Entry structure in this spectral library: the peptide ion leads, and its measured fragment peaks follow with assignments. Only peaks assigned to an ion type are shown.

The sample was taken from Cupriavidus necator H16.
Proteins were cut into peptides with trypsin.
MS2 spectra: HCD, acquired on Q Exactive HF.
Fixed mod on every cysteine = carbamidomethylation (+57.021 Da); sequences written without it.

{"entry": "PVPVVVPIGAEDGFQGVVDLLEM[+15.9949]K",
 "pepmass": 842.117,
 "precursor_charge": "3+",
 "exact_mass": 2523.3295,
 "mzs": [1230.6735, 1130.5765, 1019.5445, 967.4841, 962.5240, 955.5477, 863.4564, 799.4561, 764.3858, 700.3870, 649.3592, 591.3865, 583.2717, 563.3933, 536.2754, 492.3181, 468.2451, 423.1907, 405.1805, 395.2653, 393.2495, 296.1969, 294.1809, 294.1485, 268.1657, 197.1286],
 "intensities": [20, 21, 79, 19, 12, 33, 63, 20, 38, 13, 19, 100, 21, 11, 22, 52, 13, 24, 18, 65, 21, 71, 21, 24, 13, 46],
 "ion": ["b13", "y10-NH3", "y9", "y18²⁺", "y8", "y9-CH4SO", "y7", "y7-CH4SO", "y6", "y6-CH4SO", "y5", "b6", "int(PIGAED)", "a6", "y4", "b5", "int(PIGAE)", "y3", "y3-H2O", "int(VPVV)", "b4", "int(VPV)", "b3", "y2", "int(PIG)", "b2"]}
Confidence: 0.99

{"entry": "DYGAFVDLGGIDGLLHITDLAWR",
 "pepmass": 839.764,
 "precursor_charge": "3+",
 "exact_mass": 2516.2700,
 "mzs": [1636.8850, 1579.8522, 1409.7539, 1294.7283, 1124.6212, 1120.0992, 1091.5914, 1056.0682, 1011.5376, 982.5338, 932.9996, 875.4840, 874.4792, 818.9444, 790.4337, 761.3940, 705.3804, 660.3467, 653.2930, 647.8672, 554.2243, 545.3200, 526.2301, 506.2725, 432.2355, 407.1560, 379.1618, 362.1712, 361.1988, 343.1615, 336.1190, 292.1289, 286.1397, 279.0976, 276.1343, 251.1027, 221.0925, 219.1132, 175.1191],
 "intensities": [13, 7, 29, 26, 37, 11, 9, 39, 63, 46, 67, 56, 33, 60, 19, 34, 11, 9, 7, 20, 21, 36, 11, 7, 8, 48, 7, 16, 9, 14, 100, 8, 7, 40, 15, 84, 6, 6, 15],
 "ion": ["y15", "y14", "y12", "y11", "y9", "y21²⁺", "y20²⁺", "y19²⁺", "y8", "y18²⁺", "y17²⁺", "y16²⁺", "y7", "y15²⁺", "y14²⁺", "y6", "y12²⁺", "y5", "b6", "y11²⁺", "b5", "y4", "a5", "y8²⁺", "y3", "b4", "a4", "int(FVD)", "y2", "int(DLGG)", "b3", "int(YGA)", "int(DLG)", "b2", "int(GAF)", "a2", "int(YG)", "int(AF)", "y1"]}
Confidence: 0.99

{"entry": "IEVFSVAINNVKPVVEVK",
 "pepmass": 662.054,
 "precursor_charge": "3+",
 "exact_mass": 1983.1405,
 "mzs": [1309.7870, 1238.7489, 1125.6636, 1108.6385, 1011.6229, 936.0330, 897.5773, 872.0156, 871.5150, 821.9803, 813.4697, 798.5092, 748.4459, 704.9303, 670.4136, 655.3958, 652.4054, 619.8795, 563.3359, 405.2134, 375.2239, 357.2132, 342.2022, 334.1764, 316.1657, 284.1971, 258.1448, 247.1444, 246.1814, 243.1341, 235.1075, 229.1185, 219.1494, 215.1393, 201.1237, 197.1287, 185.1286, 157.1336, 147.1127],
 "intensities": [11, 10, 22, 6, 7, 4, 6, 21, 16, 25, 4, 15, 27, 11, 27, 21, 4, 11, 7, 9, 6, 5, 18, 9, 12, 5, 9, 8, 19, 100, 4, 7, 13, 56, 8, 7, 7, 5, 17],
 "ion": ["y12", "y11", "y10", "y10-NH3", "y9", "y17²⁺", "y8", "y16²⁺ M+1", "y16²⁺", "y15²⁺", "y15-NH3²⁺", "y7", "y14²⁺", "y13²⁺", "y6", "y12²⁺", "y6-H2O", "y11²⁺", "y10²⁺", "int(FSVA)", "y3", "y3-H2O", "b3", "int(VFS)", "int(VFS-H2O)", "int(VAI)", "int(SVA)", "int(VF)", "y2", "b2", "int(FS)", "int(EV)", "int(VF-CO)", "a2", "int(EV-CO)", "int(PV)", "int(AI)", "int(AI-CO)", "y1"]}
Confidence: 0.99